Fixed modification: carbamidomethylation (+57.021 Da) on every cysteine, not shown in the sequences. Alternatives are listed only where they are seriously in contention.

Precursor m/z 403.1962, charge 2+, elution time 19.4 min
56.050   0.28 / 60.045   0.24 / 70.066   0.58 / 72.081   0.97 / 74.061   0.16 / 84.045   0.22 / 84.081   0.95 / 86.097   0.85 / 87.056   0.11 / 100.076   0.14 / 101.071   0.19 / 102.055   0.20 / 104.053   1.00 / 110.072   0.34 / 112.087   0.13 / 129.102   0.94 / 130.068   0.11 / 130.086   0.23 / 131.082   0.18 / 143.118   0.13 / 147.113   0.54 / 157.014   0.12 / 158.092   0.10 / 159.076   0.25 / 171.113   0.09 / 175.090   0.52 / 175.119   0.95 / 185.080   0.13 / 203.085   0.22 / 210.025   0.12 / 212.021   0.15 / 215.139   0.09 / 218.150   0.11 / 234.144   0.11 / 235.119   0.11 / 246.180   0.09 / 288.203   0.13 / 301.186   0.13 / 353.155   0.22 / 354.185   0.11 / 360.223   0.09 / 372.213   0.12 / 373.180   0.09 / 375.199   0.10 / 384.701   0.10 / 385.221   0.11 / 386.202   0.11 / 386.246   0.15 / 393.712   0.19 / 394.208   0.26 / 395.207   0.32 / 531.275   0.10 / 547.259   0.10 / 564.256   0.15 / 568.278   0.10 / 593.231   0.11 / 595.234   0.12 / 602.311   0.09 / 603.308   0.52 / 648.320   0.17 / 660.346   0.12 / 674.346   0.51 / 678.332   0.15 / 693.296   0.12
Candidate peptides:
1. MANEAAAK [99%]
Modifications: none
Formula: C32H56N10O12S
Calculated mass: 804.3800 Da
Precursor error: -2.7 ppm
Explained intensity: 38%
From protein: Splicing factor ESS-2 homolog (ESS2, Q96DF8)
Residues: 359-366
Species: Homo sapiens
Residues the ladder does not order: N3-E4
Matched peaks: 147.113 (y1), 218.150 (y2), 360.223 (y4), 603.308 (y6), 674.346 (y7), 203.085 (b2), 129.102 (y1-H2O), 130.086 (y1-NH3), 175.090 (a2), 84.045 (immonium E-H2O), 84.081 (immonium K-NH3), 87.056 (immonium N), 102.055 (immonium E), 104.053 (immonium M)

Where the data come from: Sample organism: Homo sapiens. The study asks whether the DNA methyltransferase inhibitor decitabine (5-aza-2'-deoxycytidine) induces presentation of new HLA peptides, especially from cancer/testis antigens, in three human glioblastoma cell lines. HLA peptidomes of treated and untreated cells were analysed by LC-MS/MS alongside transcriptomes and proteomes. Recorded for this sample: material: glioblastoma cell line cells. MS2 fragmentation method: HCD.